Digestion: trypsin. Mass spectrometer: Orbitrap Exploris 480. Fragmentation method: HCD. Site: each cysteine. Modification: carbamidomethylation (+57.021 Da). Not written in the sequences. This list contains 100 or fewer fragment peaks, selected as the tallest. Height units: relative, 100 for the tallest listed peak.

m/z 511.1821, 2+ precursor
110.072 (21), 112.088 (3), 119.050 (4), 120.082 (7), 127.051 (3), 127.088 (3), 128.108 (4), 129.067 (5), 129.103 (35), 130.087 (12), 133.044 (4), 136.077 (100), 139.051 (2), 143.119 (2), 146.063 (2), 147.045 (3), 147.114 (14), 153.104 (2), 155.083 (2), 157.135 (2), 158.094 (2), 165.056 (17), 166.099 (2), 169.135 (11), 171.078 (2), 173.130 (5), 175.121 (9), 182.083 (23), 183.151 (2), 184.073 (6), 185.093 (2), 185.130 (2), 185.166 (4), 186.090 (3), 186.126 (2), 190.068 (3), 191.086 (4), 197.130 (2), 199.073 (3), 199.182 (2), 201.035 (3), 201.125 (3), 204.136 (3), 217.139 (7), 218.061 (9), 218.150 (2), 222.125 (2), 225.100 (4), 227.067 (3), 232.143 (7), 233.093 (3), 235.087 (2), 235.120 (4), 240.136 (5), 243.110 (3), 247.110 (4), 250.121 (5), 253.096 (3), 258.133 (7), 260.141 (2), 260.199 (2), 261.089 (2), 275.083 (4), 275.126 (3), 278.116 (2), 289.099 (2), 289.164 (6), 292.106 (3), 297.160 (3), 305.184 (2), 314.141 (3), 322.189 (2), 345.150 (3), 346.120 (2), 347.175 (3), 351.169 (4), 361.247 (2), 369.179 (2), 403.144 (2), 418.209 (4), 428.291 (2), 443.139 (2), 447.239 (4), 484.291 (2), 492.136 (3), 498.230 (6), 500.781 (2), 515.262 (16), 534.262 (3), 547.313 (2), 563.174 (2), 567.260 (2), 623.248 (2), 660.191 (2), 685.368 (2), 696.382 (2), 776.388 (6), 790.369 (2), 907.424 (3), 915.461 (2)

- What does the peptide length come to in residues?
  Residues: 9.

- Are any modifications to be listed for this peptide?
  No, nothing to report.

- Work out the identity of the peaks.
  182.08: y1+ +Y
345.15: y2+ +Y
218.06: b2+ +GC
275.08: b3+ +G
492.14: b5+ +CG
563.17: b6+ +A
660.19: b7-NH3+
190.07: a2+
243.11: internal-GAN
289.10: internal-CGA
346.12: internal-GCGA
403.14: internal-CGAN
133.04: imm(C(cam))
136.08: imm(Y)

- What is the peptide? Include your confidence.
  GCGCGANYY
Match confidence: very strong

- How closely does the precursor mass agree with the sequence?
  Error +6.5 ppm vs. calculated m/z 511.1788.